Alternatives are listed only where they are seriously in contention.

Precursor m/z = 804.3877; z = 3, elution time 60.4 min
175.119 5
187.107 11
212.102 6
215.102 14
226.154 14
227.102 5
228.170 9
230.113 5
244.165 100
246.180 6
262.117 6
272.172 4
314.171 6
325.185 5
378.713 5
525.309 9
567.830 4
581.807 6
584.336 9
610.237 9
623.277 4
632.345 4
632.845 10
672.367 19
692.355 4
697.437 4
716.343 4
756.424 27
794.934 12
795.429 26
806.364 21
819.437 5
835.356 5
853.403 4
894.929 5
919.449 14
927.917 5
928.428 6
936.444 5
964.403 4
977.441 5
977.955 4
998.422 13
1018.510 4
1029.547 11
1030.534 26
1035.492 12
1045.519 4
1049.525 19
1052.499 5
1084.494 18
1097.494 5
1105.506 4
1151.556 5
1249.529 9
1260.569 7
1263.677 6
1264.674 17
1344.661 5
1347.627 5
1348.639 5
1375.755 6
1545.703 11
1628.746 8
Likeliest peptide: DVVKT[+79.9663]PDEVADLPVHEEVDPK
Estimated confidence: very high, 99%
Molecular formula: C102H164N25O40P
Mass error: +4.5 ppm
Matched intensity: 39%
Cleavages seen: 11 of 20
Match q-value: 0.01
Neutral mass: 2410.141 Da
Residues the ladder does not order: D1-V2, K4-T5, P6-D7, V9-D11, P13-V14, V18-D19, P20-K21
Annotated peaks: {"a2": 187.11, "b2": 215.10, "y2-H2O": 226.15, "y2": 244.17, "b3": 314.17, "y10++": 581.81, "b5": 623.28, "y6": 716.34, "b7": 835.36, "y7": 853.40, "y16++": 894.93, "y17-H3PO4++": 936.44, "b8": 964.40, "b17++": 977.44, "b19-H3PO4++": 1035.49, "y9": 1049.53, "b19++": 1084.49, "b11-H3PO4": 1151.56, "b11": 1249.53}

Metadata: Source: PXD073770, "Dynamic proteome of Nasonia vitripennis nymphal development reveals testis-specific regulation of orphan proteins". The sample under study is from Nasonia vitripennis. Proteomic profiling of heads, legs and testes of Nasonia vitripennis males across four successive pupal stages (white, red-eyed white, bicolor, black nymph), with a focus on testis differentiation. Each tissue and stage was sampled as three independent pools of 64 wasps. The digest was prepared with trypsin. Which instrument? Q Exactive HF.